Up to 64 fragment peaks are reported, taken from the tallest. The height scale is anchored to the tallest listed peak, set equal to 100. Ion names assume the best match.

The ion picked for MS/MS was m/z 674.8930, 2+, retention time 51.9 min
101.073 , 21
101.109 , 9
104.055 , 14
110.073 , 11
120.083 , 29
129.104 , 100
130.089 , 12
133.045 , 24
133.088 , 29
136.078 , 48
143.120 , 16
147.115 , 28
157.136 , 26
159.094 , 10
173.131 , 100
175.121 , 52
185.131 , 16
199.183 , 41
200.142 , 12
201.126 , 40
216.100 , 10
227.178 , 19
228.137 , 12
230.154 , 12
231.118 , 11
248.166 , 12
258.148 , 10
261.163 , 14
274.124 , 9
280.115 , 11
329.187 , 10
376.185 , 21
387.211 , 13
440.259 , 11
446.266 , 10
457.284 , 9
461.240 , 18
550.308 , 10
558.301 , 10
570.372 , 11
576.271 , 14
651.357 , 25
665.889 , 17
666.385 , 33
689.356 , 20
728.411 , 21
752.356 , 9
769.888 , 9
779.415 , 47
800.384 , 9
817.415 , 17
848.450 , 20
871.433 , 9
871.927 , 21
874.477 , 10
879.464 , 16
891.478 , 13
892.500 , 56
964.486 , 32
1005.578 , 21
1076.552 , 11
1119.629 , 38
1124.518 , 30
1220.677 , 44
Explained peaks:
101.073  imm Q
101.109  a1
120.083  imm F
175.121  y1
230.154  b2
329.187  internal TNL
440.259  b4-NH3
457.284  b4
550.308  y4
570.372  b5
651.357  y5
665.889  prec-H2O++
666.385  prec-NH3++
779.415  y6
874.477  y7-H2O
892.500  y7
1005.578  y8
1119.629  y9
1220.677  y10
Possible sequences:
1) KTNLLQTFIDR (99%)
Modified residues: none
Elemental formula: C60H101N17O18
Precursor mass error: +15.1 ppm
Explained intensity: 33%
Backbone bonds with an ion: 8 of 10
Neutral mass: 1347.771 Da
Order not fixed by the main ion series: F8-D10
Apparently also in the isolation window: LLC[+57.0215]FQLDAGEGK (2+, m/z 675.85): y1 147.115, b2 227.178, b3 387.211, y5 461.240, y6 576.271, y7 689.356, y8 817.415, y9 964.486, y10 1124.518

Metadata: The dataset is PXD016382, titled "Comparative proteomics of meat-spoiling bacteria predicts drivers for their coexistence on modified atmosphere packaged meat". Conditions of this sample: material: bacterial cells; medium: meat simulation medium; time: exponential growth phase. The protein sample was treated with trypsin for digestion. Spectra were acquired by HCD fragmentation; the instrument was Q Exactive HF-X.